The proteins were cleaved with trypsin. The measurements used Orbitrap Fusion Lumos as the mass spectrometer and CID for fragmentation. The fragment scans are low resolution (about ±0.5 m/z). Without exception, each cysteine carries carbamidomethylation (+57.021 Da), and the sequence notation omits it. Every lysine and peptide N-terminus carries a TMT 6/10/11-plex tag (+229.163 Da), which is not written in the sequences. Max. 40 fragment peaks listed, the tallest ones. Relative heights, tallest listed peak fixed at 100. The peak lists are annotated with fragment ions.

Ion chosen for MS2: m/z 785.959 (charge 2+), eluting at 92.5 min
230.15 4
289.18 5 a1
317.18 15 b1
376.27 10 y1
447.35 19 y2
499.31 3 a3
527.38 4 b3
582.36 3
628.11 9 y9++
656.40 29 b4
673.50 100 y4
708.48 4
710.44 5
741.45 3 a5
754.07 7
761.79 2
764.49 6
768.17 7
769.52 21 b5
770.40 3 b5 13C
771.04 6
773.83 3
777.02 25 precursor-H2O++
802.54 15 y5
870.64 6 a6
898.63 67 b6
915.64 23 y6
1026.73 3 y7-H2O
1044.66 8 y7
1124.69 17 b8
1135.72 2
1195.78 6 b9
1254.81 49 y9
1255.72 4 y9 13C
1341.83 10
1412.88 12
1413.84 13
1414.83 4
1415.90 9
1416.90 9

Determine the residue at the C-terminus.
Lysine, K.

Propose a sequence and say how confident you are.
  SPLELEPEAK | 0.99

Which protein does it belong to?
DNA damage-binding protein 2 (DDB2, Q92466), residues 26 to 35.